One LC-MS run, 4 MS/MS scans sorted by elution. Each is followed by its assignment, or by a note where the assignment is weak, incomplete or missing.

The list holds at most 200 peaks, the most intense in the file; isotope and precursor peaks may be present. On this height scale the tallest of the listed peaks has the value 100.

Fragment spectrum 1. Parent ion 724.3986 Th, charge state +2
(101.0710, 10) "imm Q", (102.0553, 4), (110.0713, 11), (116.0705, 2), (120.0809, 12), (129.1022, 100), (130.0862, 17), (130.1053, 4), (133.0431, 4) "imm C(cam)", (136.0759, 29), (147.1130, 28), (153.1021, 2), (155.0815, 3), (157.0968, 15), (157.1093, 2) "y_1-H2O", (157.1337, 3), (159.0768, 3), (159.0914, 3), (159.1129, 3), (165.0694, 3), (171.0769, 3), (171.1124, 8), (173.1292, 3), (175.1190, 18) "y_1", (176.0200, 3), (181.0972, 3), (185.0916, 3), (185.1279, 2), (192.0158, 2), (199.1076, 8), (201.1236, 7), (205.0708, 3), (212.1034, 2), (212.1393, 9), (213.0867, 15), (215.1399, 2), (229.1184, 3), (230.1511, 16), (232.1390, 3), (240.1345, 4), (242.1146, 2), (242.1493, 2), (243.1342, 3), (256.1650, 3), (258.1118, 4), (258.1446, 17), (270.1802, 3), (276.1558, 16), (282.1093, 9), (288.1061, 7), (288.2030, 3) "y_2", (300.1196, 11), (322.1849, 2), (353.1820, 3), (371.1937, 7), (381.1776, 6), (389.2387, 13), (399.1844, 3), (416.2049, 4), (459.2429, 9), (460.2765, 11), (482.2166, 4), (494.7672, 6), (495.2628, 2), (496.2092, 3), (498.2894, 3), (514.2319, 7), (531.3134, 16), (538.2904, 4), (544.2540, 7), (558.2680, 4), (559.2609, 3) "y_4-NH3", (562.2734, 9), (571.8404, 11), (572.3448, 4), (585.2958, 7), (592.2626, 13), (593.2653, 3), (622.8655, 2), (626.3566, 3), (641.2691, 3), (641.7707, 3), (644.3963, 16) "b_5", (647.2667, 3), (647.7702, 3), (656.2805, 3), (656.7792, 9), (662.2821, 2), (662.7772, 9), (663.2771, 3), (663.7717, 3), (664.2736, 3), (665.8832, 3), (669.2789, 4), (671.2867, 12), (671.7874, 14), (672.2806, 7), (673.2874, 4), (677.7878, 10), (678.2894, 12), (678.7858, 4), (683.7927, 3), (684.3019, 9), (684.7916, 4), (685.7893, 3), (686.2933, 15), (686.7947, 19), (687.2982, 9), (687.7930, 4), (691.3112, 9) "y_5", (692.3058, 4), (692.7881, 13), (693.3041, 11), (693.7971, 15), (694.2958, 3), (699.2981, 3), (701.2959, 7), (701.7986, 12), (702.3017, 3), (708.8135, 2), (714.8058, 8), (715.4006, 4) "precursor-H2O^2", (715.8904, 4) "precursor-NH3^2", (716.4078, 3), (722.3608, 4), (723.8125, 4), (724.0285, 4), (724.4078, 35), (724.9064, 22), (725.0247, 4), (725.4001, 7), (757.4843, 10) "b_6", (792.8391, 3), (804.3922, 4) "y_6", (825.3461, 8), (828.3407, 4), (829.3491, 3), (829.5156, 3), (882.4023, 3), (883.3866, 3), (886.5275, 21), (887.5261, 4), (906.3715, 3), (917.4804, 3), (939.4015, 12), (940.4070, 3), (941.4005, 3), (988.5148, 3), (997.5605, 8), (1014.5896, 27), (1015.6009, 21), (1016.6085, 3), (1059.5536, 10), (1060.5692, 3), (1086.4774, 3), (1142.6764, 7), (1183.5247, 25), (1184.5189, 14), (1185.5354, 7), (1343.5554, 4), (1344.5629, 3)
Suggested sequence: KRIM[Oxidation]VLDC[Carbamidomethyl]QLR
Conf.: toss-up
Could also be: -
Neutral mass: 1446.783 Da

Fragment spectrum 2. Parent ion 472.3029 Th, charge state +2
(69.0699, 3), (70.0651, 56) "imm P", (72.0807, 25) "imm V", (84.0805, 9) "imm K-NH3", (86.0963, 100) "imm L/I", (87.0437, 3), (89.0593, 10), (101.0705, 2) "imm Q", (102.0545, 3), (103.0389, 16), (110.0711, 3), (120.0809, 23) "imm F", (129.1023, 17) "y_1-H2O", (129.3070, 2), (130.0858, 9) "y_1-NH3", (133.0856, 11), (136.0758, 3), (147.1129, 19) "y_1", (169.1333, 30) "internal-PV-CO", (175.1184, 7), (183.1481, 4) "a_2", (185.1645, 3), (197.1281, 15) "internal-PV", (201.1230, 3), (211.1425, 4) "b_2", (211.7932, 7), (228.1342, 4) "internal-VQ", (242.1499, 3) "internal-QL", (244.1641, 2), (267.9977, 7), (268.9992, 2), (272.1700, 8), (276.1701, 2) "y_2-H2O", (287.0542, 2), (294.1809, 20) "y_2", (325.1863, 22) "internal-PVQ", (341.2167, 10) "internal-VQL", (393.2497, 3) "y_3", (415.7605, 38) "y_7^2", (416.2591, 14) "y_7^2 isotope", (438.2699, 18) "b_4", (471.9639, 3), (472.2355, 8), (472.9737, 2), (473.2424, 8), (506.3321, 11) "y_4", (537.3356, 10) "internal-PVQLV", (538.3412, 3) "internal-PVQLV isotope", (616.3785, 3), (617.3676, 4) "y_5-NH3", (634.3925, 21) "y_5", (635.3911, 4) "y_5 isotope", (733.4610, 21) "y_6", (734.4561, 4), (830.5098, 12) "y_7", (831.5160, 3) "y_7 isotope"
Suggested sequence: IPVQLVFK
Conf.: near certain
Could also be: -
Formula: C47H78N10O10
Taxon: Homo sapiens
Neutral mass: 942.591 Da

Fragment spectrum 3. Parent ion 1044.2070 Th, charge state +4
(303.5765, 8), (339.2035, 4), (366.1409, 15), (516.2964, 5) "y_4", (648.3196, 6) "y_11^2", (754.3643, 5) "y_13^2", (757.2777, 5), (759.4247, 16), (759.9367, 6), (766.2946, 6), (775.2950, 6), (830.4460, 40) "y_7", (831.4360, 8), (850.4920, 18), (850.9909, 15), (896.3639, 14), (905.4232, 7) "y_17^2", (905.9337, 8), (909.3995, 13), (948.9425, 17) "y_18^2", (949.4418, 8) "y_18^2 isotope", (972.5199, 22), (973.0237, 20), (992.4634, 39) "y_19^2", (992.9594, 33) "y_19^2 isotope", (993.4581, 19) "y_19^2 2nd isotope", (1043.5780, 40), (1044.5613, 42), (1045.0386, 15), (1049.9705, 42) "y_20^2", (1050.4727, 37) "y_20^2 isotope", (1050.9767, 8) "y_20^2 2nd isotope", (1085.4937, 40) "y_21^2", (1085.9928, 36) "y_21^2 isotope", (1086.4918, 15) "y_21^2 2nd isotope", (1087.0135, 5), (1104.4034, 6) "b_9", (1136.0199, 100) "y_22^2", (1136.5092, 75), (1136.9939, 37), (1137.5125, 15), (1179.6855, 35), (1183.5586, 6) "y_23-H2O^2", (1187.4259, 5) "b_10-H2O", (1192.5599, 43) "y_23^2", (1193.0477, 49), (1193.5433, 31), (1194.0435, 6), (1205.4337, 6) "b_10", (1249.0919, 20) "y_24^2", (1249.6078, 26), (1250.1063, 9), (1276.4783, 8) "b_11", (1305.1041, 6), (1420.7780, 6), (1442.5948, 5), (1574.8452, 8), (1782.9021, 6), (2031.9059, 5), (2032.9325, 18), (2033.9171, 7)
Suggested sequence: YGSGQQC[Carbamidomethyl]C[Carbamidomethyl]YTADGTQLLTADSSGGSTPDRGHDWGAPPFR
Conf.: very likely
Could also be: -
Formula: C175H257N53O63S2
Taxon: Homo sapiens
Neutral mass: 4172.799 Da

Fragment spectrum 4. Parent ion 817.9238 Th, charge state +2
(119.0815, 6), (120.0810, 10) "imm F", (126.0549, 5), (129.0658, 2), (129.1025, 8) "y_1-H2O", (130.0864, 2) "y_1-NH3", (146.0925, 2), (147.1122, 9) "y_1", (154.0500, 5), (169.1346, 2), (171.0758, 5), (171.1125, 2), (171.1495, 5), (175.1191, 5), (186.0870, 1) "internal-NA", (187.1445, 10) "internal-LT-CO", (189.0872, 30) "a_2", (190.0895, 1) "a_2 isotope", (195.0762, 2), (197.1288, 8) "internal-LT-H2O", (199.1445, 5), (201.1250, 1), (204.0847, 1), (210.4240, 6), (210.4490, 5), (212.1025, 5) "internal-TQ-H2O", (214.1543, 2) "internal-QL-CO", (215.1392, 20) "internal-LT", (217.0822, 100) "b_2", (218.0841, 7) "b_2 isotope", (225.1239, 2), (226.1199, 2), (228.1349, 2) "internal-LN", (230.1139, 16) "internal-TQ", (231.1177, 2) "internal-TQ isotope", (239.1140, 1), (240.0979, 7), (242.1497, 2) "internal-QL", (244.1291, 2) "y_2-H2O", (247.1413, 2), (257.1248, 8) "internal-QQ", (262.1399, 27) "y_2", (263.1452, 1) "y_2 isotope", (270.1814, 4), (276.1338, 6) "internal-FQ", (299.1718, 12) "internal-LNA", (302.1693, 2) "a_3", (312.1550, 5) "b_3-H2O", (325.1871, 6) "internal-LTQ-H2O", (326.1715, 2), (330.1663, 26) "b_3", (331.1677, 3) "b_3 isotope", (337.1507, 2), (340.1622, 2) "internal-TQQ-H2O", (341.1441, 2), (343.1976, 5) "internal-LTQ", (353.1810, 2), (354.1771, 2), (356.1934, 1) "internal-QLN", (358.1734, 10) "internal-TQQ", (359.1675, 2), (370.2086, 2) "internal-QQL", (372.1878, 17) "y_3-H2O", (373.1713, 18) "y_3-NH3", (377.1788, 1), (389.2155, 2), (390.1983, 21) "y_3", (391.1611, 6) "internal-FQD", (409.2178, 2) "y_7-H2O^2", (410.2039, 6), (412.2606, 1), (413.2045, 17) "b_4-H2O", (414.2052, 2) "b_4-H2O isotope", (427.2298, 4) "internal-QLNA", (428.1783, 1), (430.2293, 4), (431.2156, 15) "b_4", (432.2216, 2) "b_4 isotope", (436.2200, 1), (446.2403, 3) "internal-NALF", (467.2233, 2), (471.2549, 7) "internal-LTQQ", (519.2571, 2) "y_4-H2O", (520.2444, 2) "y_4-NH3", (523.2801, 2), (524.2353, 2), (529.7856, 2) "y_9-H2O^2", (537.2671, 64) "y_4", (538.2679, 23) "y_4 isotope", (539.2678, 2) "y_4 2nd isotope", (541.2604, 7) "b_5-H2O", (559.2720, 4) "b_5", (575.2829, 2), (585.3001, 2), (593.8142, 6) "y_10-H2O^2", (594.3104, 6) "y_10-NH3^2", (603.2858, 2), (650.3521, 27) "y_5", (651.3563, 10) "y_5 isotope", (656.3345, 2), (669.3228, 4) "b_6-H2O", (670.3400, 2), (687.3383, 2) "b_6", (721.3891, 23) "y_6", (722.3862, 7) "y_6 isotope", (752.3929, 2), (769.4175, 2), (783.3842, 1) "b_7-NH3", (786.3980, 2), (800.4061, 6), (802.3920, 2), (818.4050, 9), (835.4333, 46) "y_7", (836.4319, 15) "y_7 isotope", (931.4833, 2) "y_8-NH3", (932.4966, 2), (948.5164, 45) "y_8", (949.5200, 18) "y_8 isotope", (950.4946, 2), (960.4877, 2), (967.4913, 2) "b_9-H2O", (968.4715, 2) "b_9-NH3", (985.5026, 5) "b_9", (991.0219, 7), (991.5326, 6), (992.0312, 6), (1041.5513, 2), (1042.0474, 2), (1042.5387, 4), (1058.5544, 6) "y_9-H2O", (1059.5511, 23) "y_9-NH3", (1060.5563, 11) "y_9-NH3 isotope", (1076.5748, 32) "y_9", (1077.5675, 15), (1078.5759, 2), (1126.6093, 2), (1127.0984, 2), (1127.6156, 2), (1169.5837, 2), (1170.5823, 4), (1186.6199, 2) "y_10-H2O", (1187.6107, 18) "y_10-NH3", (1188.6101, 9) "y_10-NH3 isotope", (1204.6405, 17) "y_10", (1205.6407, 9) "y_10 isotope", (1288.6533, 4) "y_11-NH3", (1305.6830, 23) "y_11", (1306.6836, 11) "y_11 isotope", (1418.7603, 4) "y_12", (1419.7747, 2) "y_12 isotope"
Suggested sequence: SELTQQLNALFQDK
Conf.: near certain
Could also be: -
Formula: C71H115N19O25
Taxon: Homo sapiens
Neutral mass: 1633.833 Da

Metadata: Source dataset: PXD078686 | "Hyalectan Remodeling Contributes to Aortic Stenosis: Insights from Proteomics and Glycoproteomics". The biological source of the sample is Homo sapiens. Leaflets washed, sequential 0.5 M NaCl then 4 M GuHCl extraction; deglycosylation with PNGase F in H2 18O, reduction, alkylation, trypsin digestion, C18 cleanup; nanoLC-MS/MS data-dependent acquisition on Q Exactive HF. Conditions of this sample: material: aortic valve leaflet; extract: 4 M guanidine hydrochloride extract (core matrisome), deglycosylated. The protein sample was treated with trypsin for digestion. Fragmentation by HCD; spectra measured on Q Exactive HF.